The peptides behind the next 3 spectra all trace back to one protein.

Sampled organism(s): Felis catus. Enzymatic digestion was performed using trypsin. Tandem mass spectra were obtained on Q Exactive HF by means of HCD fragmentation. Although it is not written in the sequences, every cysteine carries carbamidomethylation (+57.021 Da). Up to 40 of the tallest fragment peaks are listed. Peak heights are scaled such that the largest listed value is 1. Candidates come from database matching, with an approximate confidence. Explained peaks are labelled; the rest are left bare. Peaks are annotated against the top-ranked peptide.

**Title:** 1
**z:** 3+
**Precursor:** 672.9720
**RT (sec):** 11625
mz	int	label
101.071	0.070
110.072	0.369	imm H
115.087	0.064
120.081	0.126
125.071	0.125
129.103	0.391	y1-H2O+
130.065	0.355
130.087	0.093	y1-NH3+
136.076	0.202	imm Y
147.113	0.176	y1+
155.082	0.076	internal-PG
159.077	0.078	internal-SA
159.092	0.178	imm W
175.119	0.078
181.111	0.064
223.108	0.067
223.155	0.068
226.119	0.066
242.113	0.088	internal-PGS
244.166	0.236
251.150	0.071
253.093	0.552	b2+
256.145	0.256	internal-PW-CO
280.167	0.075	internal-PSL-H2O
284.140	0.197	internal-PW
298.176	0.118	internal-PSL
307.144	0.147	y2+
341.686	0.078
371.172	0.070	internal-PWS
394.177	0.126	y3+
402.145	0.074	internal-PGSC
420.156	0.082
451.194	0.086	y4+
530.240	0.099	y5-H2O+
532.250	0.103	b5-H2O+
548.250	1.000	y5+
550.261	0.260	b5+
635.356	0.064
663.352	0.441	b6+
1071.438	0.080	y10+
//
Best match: HDPSLLPWSASYDPGSCK
How sure: 99%

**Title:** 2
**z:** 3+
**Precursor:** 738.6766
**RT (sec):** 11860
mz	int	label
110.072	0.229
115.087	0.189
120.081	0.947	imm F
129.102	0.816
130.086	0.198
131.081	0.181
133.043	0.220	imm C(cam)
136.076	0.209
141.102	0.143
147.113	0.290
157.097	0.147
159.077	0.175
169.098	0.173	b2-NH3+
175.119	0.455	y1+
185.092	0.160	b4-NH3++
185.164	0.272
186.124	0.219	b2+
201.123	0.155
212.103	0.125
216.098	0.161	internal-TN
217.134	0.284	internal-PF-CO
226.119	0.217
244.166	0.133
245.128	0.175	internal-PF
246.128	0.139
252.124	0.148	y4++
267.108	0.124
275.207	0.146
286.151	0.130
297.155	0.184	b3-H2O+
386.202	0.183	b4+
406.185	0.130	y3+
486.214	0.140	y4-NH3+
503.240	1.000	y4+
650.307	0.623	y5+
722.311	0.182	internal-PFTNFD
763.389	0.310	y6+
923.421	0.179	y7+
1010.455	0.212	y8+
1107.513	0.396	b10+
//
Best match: GKEAPFTNFDPSCLFPACR
How sure: 99%

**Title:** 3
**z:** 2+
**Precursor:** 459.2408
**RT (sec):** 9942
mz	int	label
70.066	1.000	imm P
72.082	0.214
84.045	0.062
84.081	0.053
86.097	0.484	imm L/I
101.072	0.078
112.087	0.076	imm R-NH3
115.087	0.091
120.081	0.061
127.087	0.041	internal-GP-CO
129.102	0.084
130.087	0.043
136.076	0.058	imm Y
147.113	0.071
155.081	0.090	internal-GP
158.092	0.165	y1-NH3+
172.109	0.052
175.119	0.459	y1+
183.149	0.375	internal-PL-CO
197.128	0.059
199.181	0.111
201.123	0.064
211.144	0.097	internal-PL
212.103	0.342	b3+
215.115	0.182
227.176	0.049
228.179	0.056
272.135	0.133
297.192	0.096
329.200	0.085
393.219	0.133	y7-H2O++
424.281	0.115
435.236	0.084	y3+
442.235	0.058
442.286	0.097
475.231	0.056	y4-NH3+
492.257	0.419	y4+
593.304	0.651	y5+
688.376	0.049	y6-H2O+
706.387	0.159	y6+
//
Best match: GGPLTGPYR
How sure: 90%

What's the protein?
Carbonic anhydrase (CA3, A0ABI7XYG0).

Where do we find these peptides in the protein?
HDPSLLPWSASYDPGSCK (40-57), GGPLTGPYR (81-89), GKEAPFTNFDPSCLFPACR (170-188).

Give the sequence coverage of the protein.
Residue count: 46 covered of 260 total (18%).